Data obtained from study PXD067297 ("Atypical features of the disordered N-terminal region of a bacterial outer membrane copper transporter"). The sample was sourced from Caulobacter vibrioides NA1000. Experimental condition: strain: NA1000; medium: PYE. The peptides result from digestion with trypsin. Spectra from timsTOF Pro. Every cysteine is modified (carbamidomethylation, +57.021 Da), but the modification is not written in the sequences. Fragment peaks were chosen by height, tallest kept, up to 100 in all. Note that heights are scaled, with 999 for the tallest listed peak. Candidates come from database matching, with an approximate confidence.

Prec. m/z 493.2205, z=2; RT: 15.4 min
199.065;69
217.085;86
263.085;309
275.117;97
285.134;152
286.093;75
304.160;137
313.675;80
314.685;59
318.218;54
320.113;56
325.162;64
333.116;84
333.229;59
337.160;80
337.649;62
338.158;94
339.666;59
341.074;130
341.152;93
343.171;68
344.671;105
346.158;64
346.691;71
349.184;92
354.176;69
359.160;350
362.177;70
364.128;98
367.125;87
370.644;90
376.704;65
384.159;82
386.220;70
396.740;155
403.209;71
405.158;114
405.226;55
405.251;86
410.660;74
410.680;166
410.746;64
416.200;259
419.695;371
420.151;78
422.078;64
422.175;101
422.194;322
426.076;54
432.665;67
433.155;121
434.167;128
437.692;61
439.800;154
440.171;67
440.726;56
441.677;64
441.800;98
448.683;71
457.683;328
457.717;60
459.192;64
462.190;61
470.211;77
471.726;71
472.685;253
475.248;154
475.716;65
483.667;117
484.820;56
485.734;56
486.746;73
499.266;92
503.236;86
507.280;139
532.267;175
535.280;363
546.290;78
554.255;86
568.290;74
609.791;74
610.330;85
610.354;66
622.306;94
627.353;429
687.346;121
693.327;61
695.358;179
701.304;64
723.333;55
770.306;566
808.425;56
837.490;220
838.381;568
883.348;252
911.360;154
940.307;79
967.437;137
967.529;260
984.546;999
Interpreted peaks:
ion	m/z
y2	263.085
b2	285.134
b6^2	362.177
y3	364.128
y7-H2O^2	410.680
b7^2	419.695
b3	422.194
y4-H2O	433.155
a4	507.280
b4	535.280
b5	622.306
y6	701.304
b7	838.381
Peptide candidates:
1) FHHISTDE: 95%
Formula: C43H60N12O15
Precursor error: -3.7 ppm
Cleavages seen: 6 of 7
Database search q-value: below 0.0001
From protein: dTDP-glucose 4,6-dehydratase (rfbB, A0A0H3CDX1)
Neutral mass: 984.426 Da
Specificity: one end was not made by the enzyme
Residues the ladder does not order: F1-H2